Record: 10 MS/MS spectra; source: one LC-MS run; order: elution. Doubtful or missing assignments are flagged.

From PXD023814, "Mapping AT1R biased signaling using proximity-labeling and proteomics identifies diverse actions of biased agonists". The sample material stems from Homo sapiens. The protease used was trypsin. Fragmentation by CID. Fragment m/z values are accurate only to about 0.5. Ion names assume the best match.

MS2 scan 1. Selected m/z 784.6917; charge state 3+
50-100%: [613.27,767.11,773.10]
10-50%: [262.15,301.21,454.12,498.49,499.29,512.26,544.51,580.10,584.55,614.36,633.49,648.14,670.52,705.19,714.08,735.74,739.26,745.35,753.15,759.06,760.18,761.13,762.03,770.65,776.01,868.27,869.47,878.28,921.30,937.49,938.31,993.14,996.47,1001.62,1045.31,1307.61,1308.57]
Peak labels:
m/z 301.21: b1
m/z 512.26: b3
m/z 580.10: y6
m/z 584.55: b11²⁺
m/z 613.27: b4
m/z 614.36: b4 isotope
m/z 670.52: b13²⁺
m/z 714.08: b14²⁺
m/z 770.65: b15-H2O²⁺
m/z 868.27: b7
m/z 937.49: b18²⁺
m/z 996.47: b9
m/z 1001.62: b19²⁺
m/z 1045.31: b20²⁺
Proposed peptide: [TMT6plex]-APNTPASGANGDGSMSQTQSGST (prob. 0.90)
Mods: a TMT 6/10/11-plex tag on the N-terminus | Chemical formula: C89[13C]4H151N28[15N]O40S | Explained intensity: 32% | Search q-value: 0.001 | Cleavage: one end was not made by the enzyme

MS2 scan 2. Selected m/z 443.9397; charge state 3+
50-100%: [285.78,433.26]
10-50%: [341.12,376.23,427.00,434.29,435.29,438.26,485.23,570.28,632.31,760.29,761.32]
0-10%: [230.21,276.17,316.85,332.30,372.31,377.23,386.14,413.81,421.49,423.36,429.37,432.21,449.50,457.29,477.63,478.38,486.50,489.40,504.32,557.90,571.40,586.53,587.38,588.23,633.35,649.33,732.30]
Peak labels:
m/z 285.78: y3²⁺
m/z 341.12: y4-NH3²⁺ or y4-H2O²⁺
m/z 376.23: y1
m/z 377.23: y1 isotope
m/z 386.14: b2
m/z 423.36: y5²⁺
m/z 433.26: y2
m/z 434.29: y2 isotope
m/z 438.26: p-H2O³⁺
m/z 457.29: a3
m/z 485.23: b3
m/z 570.28: y3
m/z 571.40: y3 isotope
m/z 632.31: b4
m/z 633.35: b4 isotope
m/z 760.29: b5
m/z 761.32: b5 isotope
Proposed peptide: [TMT6plex]-VGVFQHGK[TMT6plex] (prob. 0.99)
Mods: a TMT 6/10/11-plex tag on the N-terminus and a TMT 6/10/11-plex tag on K8 | Chemical formula: C56[13C]8H102N14[15N]2O14 | Explained intensity: 77% | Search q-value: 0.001 | Cleavage: one end was not made by the enzyme

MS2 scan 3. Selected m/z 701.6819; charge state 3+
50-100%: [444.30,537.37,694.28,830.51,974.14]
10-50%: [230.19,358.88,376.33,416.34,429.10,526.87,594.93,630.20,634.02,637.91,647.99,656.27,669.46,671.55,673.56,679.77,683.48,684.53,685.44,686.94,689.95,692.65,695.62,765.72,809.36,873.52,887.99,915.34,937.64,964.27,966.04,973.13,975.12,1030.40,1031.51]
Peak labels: none
Proposed peptide: no peptide assigned

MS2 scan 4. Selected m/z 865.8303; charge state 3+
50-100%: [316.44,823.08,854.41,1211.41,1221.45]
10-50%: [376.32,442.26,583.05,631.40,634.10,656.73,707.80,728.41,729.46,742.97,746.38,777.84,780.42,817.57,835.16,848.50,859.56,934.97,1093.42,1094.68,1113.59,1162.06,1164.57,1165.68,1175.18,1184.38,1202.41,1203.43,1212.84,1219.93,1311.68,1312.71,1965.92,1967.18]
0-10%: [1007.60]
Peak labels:
m/z 316.44: y3²⁺
m/z 583.05: y8²⁺
m/z 631.40: y3
m/z 634.10: b9-H2O²⁺ or b9-NH3²⁺
m/z 656.73: y9²⁺
m/z 707.80: b10-NH3²⁺ or b10-H2O²⁺
m/z 728.41: b4
m/z 729.46: b4 isotope
m/z 742.97: b11-H2O²⁺
m/z 746.38: y4
m/z 777.84: y11²⁺
m/z 780.42: y16³⁺
m/z 823.08: y17³⁺
m/z 859.56: y5
m/z 934.97: y14²⁺
m/z 1113.59: y15²⁺
m/z 1162.06: b16²⁺
m/z 1164.57: y8
m/z 1202.41: b17-H2O²⁺ or b17-NH3²⁺
m/z 1211.41: b17²⁺
m/z 1311.68: y9
Proposed peptide: EQIK[TMT6plex]SLNNQFASFIDK[TMT6plex]VR (prob. 0.99)
Mods: a TMT 6/10/11-plex tag on K4 and a TMT 6/10/11-plex tag on K16 | Chemical formula: C111[13C]8H193N29[15N]2O33 | Explained intensity: 48% | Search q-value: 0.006

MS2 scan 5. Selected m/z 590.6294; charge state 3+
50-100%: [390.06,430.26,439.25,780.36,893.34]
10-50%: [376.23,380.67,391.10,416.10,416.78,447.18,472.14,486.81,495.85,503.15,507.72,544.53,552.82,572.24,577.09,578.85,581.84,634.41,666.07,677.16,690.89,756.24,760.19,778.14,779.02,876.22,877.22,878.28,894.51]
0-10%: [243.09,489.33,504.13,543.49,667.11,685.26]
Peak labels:
m/z 243.09: y2
m/z 390.06: y3
m/z 391.10: y3 isotope
m/z 430.26: b6-H2O²⁺
m/z 439.25: b6²⁺
m/z 447.18: y7²⁺
m/z 486.81: b7-H2O²⁺
m/z 495.85: b7²⁺
m/z 503.15: y4
m/z 504.13: y4 isotope
m/z 552.82: b8²⁺
m/z 634.41: b9²⁺
m/z 666.07: y5
m/z 667.11: y5 isotope
m/z 677.16: b4
m/z 690.89: b10²⁺
m/z 760.19: b5-H2O
m/z 778.14: b5
m/z 779.02: b5 isotope
m/z 780.36: y6
m/z 877.22: b6
m/z 878.28: b6 isotope
m/z 893.34: y7
m/z 894.51: y7 isotope
Proposed peptide: [TMT6plex]-SDMNTVLNYIFSH (prob. 0.99)
Mods: a TMT 6/10/11-plex tag on the N-terminus | Chemical formula: C76[13C]4H121N18[15N]O24S | Explained intensity: 77% | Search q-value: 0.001 | Cleavage: one end was not made by the enzyme

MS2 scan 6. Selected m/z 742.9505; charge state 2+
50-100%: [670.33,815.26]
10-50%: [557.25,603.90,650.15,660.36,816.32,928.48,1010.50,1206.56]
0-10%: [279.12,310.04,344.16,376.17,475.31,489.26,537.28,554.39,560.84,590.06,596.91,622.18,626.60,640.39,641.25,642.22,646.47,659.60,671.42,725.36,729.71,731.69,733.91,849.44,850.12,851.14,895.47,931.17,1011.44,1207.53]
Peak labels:
m/z 279.12: y2
m/z 475.31: y4
m/z 557.25: b3
m/z 590.06: y5
m/z 670.33: b4
m/z 671.42: b4 isotope
m/z 733.91: p-H2O²⁺
m/z 815.26: y7
m/z 816.32: y7 isotope
m/z 895.47: b6
m/z 928.48: y8
m/z 1010.50: b7
m/z 1011.44: b7 isotope
m/z 1206.56: b9
m/z 1207.53: b9 isotope
Proposed peptide: [TMT6plex]-ITIIPQDPVLF (prob. 0.99)
Mods: a TMT 6/10/11-plex tag on the N-terminus | Chemical formula: C69[13C]4H118N13[15N]O18 | Explained intensity: 64% | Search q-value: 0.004 | Cleavage: one end was not made by the enzyme

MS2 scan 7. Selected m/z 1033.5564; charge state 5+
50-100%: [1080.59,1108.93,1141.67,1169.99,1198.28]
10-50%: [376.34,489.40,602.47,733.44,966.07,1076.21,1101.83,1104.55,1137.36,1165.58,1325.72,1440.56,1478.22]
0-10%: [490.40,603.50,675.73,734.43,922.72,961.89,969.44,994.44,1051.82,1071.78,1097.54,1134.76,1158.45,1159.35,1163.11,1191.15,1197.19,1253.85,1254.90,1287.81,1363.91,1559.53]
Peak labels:
m/z 376.34: y1
m/z 489.40: y2
m/z 490.40: y2 isotope
m/z 602.47: y3
m/z 603.50: y3 isotope
m/z 733.44: y4
m/z 734.43: y4 isotope
m/z 1071.78: b25³⁺
m/z 1080.59: y25³⁺
m/z 1197.19: b28³⁺
m/z 1287.81: b31³⁺
m/z 1325.72: b32³⁺
m/z 1363.91: b33³⁺
m/z 1478.22: b36³⁺
Proposed peptide: [TMT6plex]-LGEHNIDVLEGNEQFINAAK[TMT6plex]IITHPNFN[Deamidated]GNTLDNDIMLIK[TMT6plex] (prob. 0.30); else [TMT6plex]-LGEHNIDVLEGNEQFINAAK[TMT6plex]IITHPNFNGNTLDNDIMLIK[TMT6plex] picked at isotope +1 (prob. 0.20); else [TMT6plex]-LGEHNIDVLEGNEQFINAAK[TMT6plex]IITHPNFNGNTLDN[Deamidated]DIMLIK[TMT6plex] (prob. 0.10); else [TMT6plex]-LGEHN[Deamidated]IDVLEGNEQFINAAK[TMT6plex]IITHPNFNGNTLDNDIMLIK[TMT6plex] (prob. 0.05)

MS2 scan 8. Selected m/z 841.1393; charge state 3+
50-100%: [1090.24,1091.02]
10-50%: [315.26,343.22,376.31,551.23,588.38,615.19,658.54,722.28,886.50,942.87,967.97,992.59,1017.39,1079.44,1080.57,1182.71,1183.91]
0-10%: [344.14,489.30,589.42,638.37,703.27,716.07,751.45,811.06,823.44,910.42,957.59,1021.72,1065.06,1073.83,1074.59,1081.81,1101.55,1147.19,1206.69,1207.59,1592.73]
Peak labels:
m/z 315.26: a1
m/z 343.22: b1
m/z 376.31: y1
m/z 489.30: y2
m/z 588.38: y3
m/z 589.42: y3 isotope
m/z 638.37: b4
m/z 658.54: y9²⁺
m/z 703.27: y4
m/z 716.07: y10²⁺
m/z 722.28: b12²⁺
m/z 751.45: b5
m/z 910.42: b15²⁺
m/z 942.87: y15²⁺
m/z 967.97: b16²⁺
m/z 1017.39: b17²⁺
m/z 1079.44: y7
m/z 1080.57: y7 isotope
m/z 1090.24: y18²⁺
m/z 1206.69: b10
Proposed peptide: [TMT6plex]-LPVVIGGLLDVDC[Carbamidomethyl]SEDVIK[TMT6plex], carrying a sodium ion in place of a proton (+21.982 Da) at an undetermined site (prob. 0.90)

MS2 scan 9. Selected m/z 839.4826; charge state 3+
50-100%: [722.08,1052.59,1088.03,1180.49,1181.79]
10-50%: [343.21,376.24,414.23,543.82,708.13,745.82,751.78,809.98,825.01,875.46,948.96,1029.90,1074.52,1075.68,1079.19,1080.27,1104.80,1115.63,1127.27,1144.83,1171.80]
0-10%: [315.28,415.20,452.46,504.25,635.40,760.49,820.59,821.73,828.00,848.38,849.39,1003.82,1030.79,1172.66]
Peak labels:
m/z 315.28: a1
m/z 343.21: b1
m/z 414.23: b2
m/z 415.20: b2 isotope
m/z 722.08: b12²⁺
m/z 820.59: b6
m/z 848.38: y7
m/z 875.46: b15-H2O²⁺
m/z 948.96: b16²⁺
m/z 1003.82: y18²⁺
m/z 1029.90: b17²⁺
m/z 1074.52: y9
m/z 1088.03: y20²⁺
m/z 1171.80: b20²⁺
Proposed peptide: [TMT6plex]-LAPPLVTLLSGEPEVQYVALR with a sodium ion in place of a proton (+21.982 Da); the site is not settled (prob. 0.40)

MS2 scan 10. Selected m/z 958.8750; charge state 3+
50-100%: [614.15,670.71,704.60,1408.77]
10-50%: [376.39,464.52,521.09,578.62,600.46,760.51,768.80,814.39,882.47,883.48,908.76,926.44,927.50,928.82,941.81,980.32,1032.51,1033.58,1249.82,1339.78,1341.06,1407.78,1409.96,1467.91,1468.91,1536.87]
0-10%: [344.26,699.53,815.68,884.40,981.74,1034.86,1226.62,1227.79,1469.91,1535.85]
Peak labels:
m/z 376.39: y1
m/z 521.09: b8²⁺
m/z 600.46: b4
m/z 614.15: b10²⁺
m/z 670.71: b11²⁺
m/z 699.53: b5
m/z 704.60: y10²⁺
m/z 768.80: y11²⁺
m/z 814.39: b6
m/z 882.47: b15-H2O²⁺
m/z 927.50: b7
m/z 980.32: y6
m/z 1226.62: b10
m/z 1249.82: b21²⁺
m/z 1339.78: b11
m/z 1407.78: y10
m/z 1408.77: y10 isotope
m/z 1467.91: b12
m/z 1468.91: b12 isotope
m/z 1535.85: y11
Proposed peptide: [TMT6plex]-SLAVVDLIDAIQPGC[Carbamidomethyl]INYDLVK[TMT6plex] (prob. 0.90)
Mods: a TMT 6/10/11-plex tag on the N-terminus, carbamidomethylation on C15 and a TMT 6/10/11-plex tag on K22 | Chemical formula: C124[13C]8H218N28[15N]2O38S | Explained intensity: 69% | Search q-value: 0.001 | Cleavage: one end was not made by the enzyme